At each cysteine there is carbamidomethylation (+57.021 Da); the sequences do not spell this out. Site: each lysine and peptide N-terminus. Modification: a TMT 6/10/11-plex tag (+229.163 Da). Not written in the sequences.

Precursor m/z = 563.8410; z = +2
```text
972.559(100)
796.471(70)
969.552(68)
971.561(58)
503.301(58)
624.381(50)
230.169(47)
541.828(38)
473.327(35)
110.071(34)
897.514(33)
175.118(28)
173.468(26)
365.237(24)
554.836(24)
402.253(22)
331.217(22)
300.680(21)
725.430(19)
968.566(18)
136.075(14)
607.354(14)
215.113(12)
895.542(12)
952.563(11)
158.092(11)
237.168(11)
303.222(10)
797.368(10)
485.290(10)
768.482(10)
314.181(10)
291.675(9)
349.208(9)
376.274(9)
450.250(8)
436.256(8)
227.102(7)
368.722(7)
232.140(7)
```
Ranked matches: {"TATPPVVGR": 0.99}
Chemical formula: C47[13C]4H88N13[15N]O14 | Bond coverage: 6 of 8 | From protein: ARF GTPase activator-like protein (CTHT_0038820, G0S3T9) | Taxon: Chaetomium thermophilum | Observed mass: 1125.667 Da | Residues the ladder does not order: P4-V6
Fragment annotation: b_6 796.47 | b_3 503.30 | y_6 624.38 | intact tag 230.17 | y_1 175.12 | precursor-H2O^2+ 554.84 | b_2 402.25 | b_1 331.22 | y_7 725.43 | y_6-NH3 607.35 | y_2-NH3 215.11 | b_7 895.54 | b_8 952.56 | y_1-NH3 158.09 | a_1 303.22 | b_3-H2O 485.29 | a_6 768.48 | y_3-NH3 314.18 | y_2 232.14

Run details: The material is from Thermochaetoides thermophila. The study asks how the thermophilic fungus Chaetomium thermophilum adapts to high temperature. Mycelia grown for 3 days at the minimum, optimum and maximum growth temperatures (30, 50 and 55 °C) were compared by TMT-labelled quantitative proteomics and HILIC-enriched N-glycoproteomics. The sample was digested using trypsin. Mass spectrometer: Q Exactive Plus. Fragmentation method: HCD.